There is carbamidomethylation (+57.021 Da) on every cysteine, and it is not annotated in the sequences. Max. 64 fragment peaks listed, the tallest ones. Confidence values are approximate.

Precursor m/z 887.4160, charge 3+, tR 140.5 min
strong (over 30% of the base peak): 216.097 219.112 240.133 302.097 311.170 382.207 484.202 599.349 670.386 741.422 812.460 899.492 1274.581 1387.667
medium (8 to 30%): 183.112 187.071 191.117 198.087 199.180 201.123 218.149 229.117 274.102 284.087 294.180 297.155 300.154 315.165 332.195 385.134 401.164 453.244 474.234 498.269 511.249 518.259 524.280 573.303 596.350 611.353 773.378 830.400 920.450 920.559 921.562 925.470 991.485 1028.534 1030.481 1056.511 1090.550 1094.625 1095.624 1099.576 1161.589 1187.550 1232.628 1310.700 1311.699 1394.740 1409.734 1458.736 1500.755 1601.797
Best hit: DGEVTVTNDGATILSMMDVDHQIAK
Reliability: good, 90%
Other candidates: none found
Mods: none
Molecular formula: C110H182N30O42S2
Mass error: -7.8 ppm
Intensity explained: 30%
Cleavages seen: 12 of 24
Protein match: T-complex protein 1 subunit epsilon (CCT5, A0A671XH78)
Species: Sparus aurata
Measured neutral mass: 2659.226 Da
Order not shown by the fragments: D1-E3, T5-V6, T7-A11, D18-D20, H21-I23, A24-K25
What each peak is:
- y2-NH3+, 201.12
- y2+, 218.15
- a3+, 274.10
- b3-H2O+, 284.09
- internal VTN-H2O, 297.16
- b3+, 302.10
- internal VTN, 315.17
- b4+, 401.16
- b5-H2O+, 484.20
- y5+, 596.35
- y8+, 925.47
- y19++, 1030.48
- y9+, 1056.51
- y10+, 1187.55
- y11+, 1274.58
- y12+, 1387.67
- y13+, 1500.76
- y14+, 1601.80

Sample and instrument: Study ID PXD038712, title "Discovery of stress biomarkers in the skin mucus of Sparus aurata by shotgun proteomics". The material is from Sparus aurata. Conditions of this sample: material: skin mucus; treatment: hypoxia. The protein sample was treated with trypsin for digestion. MS/MS acquired on Q Exactive.